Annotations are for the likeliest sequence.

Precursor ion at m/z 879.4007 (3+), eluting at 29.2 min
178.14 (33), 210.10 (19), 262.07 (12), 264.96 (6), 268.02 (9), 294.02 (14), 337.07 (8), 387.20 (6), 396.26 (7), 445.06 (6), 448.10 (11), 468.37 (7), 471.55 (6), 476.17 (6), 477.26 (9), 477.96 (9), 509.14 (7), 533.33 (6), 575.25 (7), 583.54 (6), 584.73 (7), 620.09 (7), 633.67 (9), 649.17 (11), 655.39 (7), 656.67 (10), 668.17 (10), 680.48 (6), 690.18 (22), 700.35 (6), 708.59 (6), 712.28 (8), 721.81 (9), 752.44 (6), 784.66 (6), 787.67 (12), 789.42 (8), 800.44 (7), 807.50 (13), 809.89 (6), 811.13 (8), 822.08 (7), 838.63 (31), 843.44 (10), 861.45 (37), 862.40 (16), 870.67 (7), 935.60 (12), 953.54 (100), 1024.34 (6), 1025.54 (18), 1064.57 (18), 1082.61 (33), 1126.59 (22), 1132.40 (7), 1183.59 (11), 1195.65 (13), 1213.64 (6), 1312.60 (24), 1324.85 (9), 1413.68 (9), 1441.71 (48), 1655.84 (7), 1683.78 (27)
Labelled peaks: 953.54 y9; 477.26 y9++; 1082.61 y10; 1195.65 y11; 1324.85 y12; 1126.59 b9; 1183.59 b10; 1312.60 b11; 656.67 b11++; 1441.71 b12; 1683.78 b14; 680.48 y6-H2O; 935.60 y9-H2O; 1064.57 y10-H2O; 468.37 b4-H2O; 712.28 b12-H2O++; 1413.68 a12; 1025.54 b8 or y18++
Putative peptide: VETRTC(+57.02)DYTGEEIEPGTGTMYVK
Certainty: 90%
Other candidates: none in contention
PTMs: carbamidomethylation on C6 | Formula: C111H174N28O42S2 | Precursor error: +0.8 ppm | Explained intensity: 45% | Cleavages seen: 6 of 22 | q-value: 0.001

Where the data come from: The sample: run type: fraction series; organism: Candidatus Nanohaloarchaeum antarcticus with Halorubrum lacusprofundi (enrichment co-culture); material: cells (whole cell protein extract); extract: SDS-PAGE gel slice, in-gel trypsin digest; fraction: gel slice above 315 kDa. Digestion: trypsin. Acquisition instrument: Orbitrap Fusion Lumos. Fragment tolerance: 0.5 m/z.